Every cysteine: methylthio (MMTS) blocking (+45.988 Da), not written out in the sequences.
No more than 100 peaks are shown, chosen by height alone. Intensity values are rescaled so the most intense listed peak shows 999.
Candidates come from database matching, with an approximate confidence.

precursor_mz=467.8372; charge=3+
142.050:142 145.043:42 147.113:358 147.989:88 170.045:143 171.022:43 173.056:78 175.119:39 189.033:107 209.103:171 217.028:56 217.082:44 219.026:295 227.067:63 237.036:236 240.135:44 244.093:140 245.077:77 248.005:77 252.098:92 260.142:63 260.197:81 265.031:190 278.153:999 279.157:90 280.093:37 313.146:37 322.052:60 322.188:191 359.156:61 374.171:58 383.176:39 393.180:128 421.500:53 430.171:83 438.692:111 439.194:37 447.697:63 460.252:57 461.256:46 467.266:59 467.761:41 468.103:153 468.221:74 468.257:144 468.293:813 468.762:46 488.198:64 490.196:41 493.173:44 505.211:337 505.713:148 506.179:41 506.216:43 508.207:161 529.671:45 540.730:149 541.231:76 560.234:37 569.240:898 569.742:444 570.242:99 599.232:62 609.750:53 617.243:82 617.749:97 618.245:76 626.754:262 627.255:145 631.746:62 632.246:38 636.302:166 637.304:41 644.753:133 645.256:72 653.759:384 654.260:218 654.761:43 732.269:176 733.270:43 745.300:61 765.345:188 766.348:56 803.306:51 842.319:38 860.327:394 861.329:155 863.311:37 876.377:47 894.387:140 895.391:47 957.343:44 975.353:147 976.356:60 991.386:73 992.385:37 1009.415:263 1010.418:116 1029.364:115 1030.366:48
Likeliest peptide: CDGADEEKDDMK
ID confidence: 99%
Modified residues: only the fixed ones | Calculated mass: 1400.4894 Da | Mass error: +0.3 ppm | Explained intensity: 54% | Species: Mus musculus | Observed mass: 1400.490 Da | Stretches of unproven order: none
What each peak is: 147.113: y1 | 173.056: internal DG | 217.082: internal DE-CO | 227.067: internal DE-H2O | 237.036: a2 | 244.093: internal DGA | 245.077: internal DE | 260.142: y2-H2O | 265.031: b2 | 278.153: y2 | 279.157: y2 M+1 | 322.052: b3 | 359.156: internal KDD | 374.171: y6-H2O(2+) | 383.176: y6(2+) | 393.180: y3 | 438.692: y7-H2O(2+) | 439.194: y7-H2O(2+) M+1 | 447.697: y7(2+) | 488.198: internal EKDD | 490.196: y4-H2O | 505.211: y8(2+) | 505.713: y8(2+) M+1 | 506.216: y8(2+) M+2 | 508.207: y4 | 540.730: y9(2+) | 541.231: y9(2+) M+1 | 560.234: y10-H2O(2+) | 569.240: y10(2+) | 569.742: y10(2+) M+1 | 570.242: y10(2+) M+2 | 617.749: y11-H2O(2+) | 618.245: y11-H2O(2+) M+1 | 626.754: y11(2+) | 627.255: y11(2+) M+1 | 636.302: y5 | 637.304: y5 M+1 | 765.345: y6 | 766.348: y6 M+1 | 876.377: y7-H2O | 894.387: y7 | 895.391: y7 M+1 | 1009.415: y8 | 1010.418: y8 M+1

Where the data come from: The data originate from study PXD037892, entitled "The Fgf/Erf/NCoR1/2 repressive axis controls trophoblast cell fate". Species of origin: Mus musculus. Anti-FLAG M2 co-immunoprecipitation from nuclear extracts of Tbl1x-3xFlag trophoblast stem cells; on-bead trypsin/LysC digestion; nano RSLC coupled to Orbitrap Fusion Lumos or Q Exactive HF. Sample details: strain: TSGFP trophoblast stem cell line; material: trophoblast stem cells; genotype: Tbl1x-3xFlag overexpression; treatment: PD0325901; dose: 3 µM; extract: anti-FLAG co-immunoprecipitation of nuclear extract, on-bead digest; method: Orbitrap Fusion Lumos. Digestion of the proteins employed trypsin. Note that fragmentation was by HCD.